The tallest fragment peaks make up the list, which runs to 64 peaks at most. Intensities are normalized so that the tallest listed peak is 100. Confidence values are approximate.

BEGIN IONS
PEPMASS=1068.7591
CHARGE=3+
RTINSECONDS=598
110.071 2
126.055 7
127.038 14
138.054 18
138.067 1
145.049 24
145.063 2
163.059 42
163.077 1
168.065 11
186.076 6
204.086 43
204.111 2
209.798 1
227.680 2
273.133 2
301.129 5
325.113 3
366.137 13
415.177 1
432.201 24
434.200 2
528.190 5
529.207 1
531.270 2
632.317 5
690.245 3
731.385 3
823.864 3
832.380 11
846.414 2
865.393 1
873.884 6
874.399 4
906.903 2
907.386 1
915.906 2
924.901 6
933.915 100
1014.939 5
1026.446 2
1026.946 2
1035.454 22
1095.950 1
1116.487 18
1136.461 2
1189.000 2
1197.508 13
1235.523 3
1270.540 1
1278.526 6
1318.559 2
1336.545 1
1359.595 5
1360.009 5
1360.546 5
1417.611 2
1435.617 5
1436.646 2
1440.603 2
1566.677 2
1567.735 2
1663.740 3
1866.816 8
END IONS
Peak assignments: 432.201 [y3], 531.270 [y4], 632.317 [y5], 731.385 [y6], 846.414 [y7], 301.129 [b2], 415.177 [y3-NH3], 273.133 [a2], 138.054 [oxonium HexNAc fragment], 168.065 [oxonium HexNAc-2H2O], 186.076 [oxonium HexNAc-H2O], 204.086 [oxonium HexNAc], 366.137 [oxonium HexHexNAc], 528.190 [oxonium Hex2HexNAc], 832.380 [Y0++], 933.915 [Y1++], 1035.454 [Y2++], 1116.487 [Y3++], 1197.508 [Y4++], 1278.526 [Y5++], 1663.740 [Y0], 1866.816 [Y1], 110.071 [immonium H]
Leading candidate: HYTN(+1540.53)SSQDVTVPC(+57.02)R (0.90)
Modified residues: an N-glycan of composition HexNAc2Hex7 on N4 and carbamidomethylation on C13; Chemical formula: C126H202N24O70S; Calculated monoisotopic mass: 3203.2705 Da; Share of listed intensity explained: 64%; Bond coverage: 6 of 13; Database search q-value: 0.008; Neutral mass: 3203.255 Da; Order taken from the database: H1-Y2, T3-Q7, P12-R14

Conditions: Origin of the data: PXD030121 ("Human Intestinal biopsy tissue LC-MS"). Biological source: Homo sapiens. Digested with trypsin. MS2 spectra: HCD, acquired on Orbitrap Exploris 480.